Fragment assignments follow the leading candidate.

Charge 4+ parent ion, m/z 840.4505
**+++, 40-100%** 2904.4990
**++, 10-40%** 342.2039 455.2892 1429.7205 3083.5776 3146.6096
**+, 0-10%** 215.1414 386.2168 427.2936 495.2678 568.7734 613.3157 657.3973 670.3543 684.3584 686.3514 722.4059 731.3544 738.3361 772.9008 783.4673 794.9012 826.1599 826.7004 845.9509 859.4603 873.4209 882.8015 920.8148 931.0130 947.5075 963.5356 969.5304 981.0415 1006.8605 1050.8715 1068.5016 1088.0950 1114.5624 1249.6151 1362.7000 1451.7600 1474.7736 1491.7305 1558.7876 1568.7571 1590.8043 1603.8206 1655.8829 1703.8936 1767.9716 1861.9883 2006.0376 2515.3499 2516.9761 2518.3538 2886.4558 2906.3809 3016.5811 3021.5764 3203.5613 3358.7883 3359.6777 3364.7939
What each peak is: 495.2678 [y9++], 1429.7205 [y13+], 1655.8829 [y15+], 2515.3499 [y23+], 2904.4990 [y26+], 3146.6096 [y28+], 342.2039 [b3+], 455.2892 [b4+], 1491.7305 [b13+], 1590.8043 [b14+], 1703.8936 [b15+], 2886.4558 [y26-H2O+], 1362.7000 [b24-H2O++], 427.2936 [a4+], 3358.7883 [parent+]
Call: VLELPYEGKDLSM(+15.99)VILLPDDIQDEATGLKK [high]
Calculated monoisotopic mass: 3357.7629 Da
Precursor error: +3.0 ppm
Explained intensity: 56%
Source protein: Leukocyte elastase inhibitor (SERPINB1, Q1JPB0)
Precursor neutral mass: 3357.773 Da
Residues whose order the peaks leave open: V1-L2, P5-E7, G8-M13, P18-I21, Q22-K30

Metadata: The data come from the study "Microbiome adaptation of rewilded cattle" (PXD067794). Origin (species): Bos taurus. Enzyme: trypsin. Tandem mass spectra were obtained on timsTOF Pro.